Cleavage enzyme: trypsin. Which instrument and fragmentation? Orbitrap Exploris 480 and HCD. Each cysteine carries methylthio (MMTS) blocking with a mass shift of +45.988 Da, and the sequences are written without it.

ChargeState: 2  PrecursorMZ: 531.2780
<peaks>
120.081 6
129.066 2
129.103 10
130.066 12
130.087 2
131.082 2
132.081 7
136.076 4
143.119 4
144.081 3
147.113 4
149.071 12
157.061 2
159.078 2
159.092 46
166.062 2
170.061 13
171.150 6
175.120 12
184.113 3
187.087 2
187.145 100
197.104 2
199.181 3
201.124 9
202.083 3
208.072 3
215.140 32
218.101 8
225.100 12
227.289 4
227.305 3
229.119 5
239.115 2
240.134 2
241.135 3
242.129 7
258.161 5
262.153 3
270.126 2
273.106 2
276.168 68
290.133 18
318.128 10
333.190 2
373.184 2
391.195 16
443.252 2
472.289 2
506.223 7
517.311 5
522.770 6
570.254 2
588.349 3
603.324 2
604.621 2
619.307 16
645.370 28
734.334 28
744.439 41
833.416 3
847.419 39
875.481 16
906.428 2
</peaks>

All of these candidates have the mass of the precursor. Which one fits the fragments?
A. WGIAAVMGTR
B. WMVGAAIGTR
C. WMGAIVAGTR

Final answer: B, WMVGAAIGTR.

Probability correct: 0.90
Fragment assignments: 276.168 = y2; 159.092 = immonium W; 744.439 = y8; 645.370 = y7; 290.133 = a2; 875.481 = y9; 175.120 = y1; 318.128 = b2; 522.770 = prec-NH3^2; 517.311 = y5; 588.349 = y6; 333.190 = y3